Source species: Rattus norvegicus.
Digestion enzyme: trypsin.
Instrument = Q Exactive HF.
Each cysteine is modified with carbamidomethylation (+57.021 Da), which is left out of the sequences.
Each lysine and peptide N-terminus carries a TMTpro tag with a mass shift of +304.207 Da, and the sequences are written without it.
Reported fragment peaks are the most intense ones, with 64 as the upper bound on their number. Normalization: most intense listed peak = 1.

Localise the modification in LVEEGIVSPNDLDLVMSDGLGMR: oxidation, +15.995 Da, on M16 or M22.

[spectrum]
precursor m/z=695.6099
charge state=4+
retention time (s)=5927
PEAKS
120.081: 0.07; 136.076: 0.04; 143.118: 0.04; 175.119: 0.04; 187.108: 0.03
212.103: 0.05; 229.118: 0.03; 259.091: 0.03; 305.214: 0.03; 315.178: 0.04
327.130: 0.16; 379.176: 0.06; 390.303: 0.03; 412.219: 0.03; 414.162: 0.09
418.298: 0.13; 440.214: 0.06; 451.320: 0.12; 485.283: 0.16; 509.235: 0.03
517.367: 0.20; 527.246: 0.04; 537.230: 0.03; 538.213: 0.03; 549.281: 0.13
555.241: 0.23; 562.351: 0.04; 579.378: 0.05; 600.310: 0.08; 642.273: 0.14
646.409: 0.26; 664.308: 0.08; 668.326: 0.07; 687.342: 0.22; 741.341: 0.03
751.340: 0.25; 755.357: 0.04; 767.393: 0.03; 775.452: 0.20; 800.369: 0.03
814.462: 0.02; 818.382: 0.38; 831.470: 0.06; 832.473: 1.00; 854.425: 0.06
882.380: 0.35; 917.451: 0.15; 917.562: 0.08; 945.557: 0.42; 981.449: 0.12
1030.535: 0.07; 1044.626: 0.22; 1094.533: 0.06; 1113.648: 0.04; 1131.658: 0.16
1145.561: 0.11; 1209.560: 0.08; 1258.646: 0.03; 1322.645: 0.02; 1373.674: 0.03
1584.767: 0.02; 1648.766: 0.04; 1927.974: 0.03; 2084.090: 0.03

It sits on M22: LVEEGIVSPNDLDLVMSDGLGM[Oxidation]R. The signal assigned to y5 at 549.281, y6 at 664.308 and y7 at 751.340 is compatible with M22 and not with M16.

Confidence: 0.99
Annotation:
175.119 → y1
379.176 → y3
549.281 → y5
664.308 → y6
751.340 → y7
882.380 → y8
981.449 → y9
1094.533 → y10
1209.560 → y11
1322.645 → y12
1648.766 → y15
418.298 → b1
517.367 → b2
646.409 → b3
775.452 → b4
832.473 → b5
945.557 → b6
1044.626 → b7
1131.658 → b8
315.178 → y3-64
485.283 → y5-64
600.310 → y6-64
687.342 → y7-64
818.382 → y8-64
917.451 → y9-64
1030.535 → y10-64
1145.561 → y11-64
1258.646 → y12-64
1373.674 → y13-64
1584.767 → y15-64
814.462 → b5-18
1113.648 → b8-18
390.303 → a1
917.562 → a6
187.108 → int(VS)
212.103 → int(PN)
229.118 → int(VE)
259.091 → int(EE)
327.130 → int(PND)
414.162 → int(SPND)
440.214 → int(PNDL)
555.241 → int(PNDLD)
668.326 → int(PNDLDL)
305.214 → whole tag